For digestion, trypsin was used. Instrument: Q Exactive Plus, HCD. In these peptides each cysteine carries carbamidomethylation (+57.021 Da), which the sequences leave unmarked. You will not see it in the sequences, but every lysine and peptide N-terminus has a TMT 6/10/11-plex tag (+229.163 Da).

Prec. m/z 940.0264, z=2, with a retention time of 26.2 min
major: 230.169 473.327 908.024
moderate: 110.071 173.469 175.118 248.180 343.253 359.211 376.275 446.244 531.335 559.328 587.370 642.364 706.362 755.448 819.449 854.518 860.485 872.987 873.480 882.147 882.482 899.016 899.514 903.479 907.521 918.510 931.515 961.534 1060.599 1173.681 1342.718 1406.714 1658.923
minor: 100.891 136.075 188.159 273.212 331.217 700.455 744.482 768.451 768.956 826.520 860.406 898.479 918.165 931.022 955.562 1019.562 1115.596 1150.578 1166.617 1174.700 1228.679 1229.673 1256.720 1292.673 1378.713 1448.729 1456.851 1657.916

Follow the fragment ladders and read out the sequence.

With m/z 940.0264 and charge 2+, the precursor has a neutral mass of 1878.038 Da.

y ladder (C-terminus first), start = water + proton (19.018):
y1 376.275: +357.257 = K(+229.16)
y2 473.327: +97.052 = P
y3 587.370: +114.043 = N
y4 700.455: +113.085 = L/I
y5 860.485: +160.030 = C(+57.02)
y6 961.534: +101.049 = T
y7 1060.599: +99.065 = V
y8 1173.681: +113.082 = L/I
Gap between the last y ion and the whole peptide (MH+): 705.36 = a gap of unknown composition

The b ions, taken from the N-terminus, build up from a proton (1.007):
b1 359.211: +358.204 = E with the terminal +229.16
b2 446.244: +87.033 = S
b3 559.328: +113.084 = L/I
b4 706.362: +147.034 = M(+15.99)
b5 819.449: +113.087 = L/I
b6 918.510: +99.061 = V
b7 1019.562: +101.052 = T
b9 1292.673: +273.111 = a gap that could be C(+57.02) + L/I, or S + W
b10 1406.714: +114.041 = N
Beyond the last b ion, up to the whole peptide (MH+, less water): 454.32 = a gap that could be K(+229.16) + P

The peptide assignment is ESLM[Oxidation]LVTCLNPK, for which the calculated mass is 1878.036 Da. Telling L from I takes more than these masses.

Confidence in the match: 0.99
Assigned peaks: 908.024 -> precursor-CH4SO^2+, 473.327 -> y2, 230.169 -> tag ion, 961.534 -> y6, 755.448 -> b5-CH4SO, 1342.718 -> b10-CH4SO, 918.510 -> b6, 587.370 -> y3, 642.364 -> b4-CH4SO, 854.518 -> b6-CH4SO, 376.275 -> y1, 359.211 -> b1, 559.328 -> b3, 1060.599 -> y7, 1173.681 -> y8, 446.244 -> b2, 706.362 -> b4, 931.515 -> precursor-NH3^2+, 531.335 -> a3, 819.449 -> b5, 1406.714 -> b10, 860.485 -> y5, 700.455 -> y4, 931.022 -> precursor-H2O^2+, 1019.562 -> b7, 1115.596 -> b8-CH4SO, 955.562 -> b7-CH4SO, 331.217 -> a1, 1256.720 -> y9-CH4SO, 1292.673 -> b9, 1229.673 -> b9-CH4SO isotope, 1228.679 -> b9-CH4SO